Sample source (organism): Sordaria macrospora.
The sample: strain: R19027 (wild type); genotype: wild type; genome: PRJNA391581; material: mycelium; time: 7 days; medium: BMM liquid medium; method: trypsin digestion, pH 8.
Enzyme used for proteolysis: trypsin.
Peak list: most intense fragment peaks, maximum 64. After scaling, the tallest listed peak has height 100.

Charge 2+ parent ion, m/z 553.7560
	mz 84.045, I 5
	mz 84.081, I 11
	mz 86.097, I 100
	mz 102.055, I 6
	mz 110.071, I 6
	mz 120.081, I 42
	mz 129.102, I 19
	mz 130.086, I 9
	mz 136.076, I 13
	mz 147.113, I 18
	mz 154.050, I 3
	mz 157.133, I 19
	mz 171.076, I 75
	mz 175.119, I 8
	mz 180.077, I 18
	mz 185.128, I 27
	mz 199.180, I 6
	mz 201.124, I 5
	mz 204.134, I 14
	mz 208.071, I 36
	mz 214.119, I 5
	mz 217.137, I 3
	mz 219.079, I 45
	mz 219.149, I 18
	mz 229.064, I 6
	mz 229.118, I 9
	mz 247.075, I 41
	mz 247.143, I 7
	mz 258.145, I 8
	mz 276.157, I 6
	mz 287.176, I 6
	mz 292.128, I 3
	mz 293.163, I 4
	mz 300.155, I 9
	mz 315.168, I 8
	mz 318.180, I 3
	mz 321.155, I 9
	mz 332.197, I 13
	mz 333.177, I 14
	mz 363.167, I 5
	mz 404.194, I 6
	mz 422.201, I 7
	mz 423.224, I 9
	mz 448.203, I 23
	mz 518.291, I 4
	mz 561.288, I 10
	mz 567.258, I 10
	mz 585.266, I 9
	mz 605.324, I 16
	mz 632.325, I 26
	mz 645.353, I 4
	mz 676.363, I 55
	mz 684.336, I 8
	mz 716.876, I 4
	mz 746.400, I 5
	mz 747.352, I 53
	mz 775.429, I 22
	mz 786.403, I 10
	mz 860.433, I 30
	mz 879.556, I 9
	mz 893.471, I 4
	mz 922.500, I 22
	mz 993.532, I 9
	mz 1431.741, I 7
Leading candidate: N(+0.98)MIDAIDEGK
ID confidence: 0.99
Chemical formula: C45H75N11O19S; Calculated mass: 1105.4961 Da; Explained intensity: 44%; Cleavages seen: 8 of 9; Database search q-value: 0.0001; From protein: Farnesyl diphosphate synthase (SMACR_03244, A0A8S9A2J7); Residues: 319-328; Species: Sordaria macrospora; Residues the ladder does not order: N1-M2
Assignments:
* 147.113 = y1+
* 204.134 = y2+
* 333.177 = y3+
* 448.203 = y4+
* 561.288 = y5+
* 632.325 = y6+
* 747.352 = y7+
* 860.433 = y8+
* 247.075 = b2+
* 129.102 = y1-H2O+
* 130.086 = y1-NH3+
* 315.168 = y3-H2O+
* 229.064 = b2-H2O+
* 219.079 = a2+
* 300.155 = internal IDA
* 84.045 = immonium E-H2O
* 84.081 = immonium K-NH3
* 86.097 = immonium L/I
* 102.055 = immonium E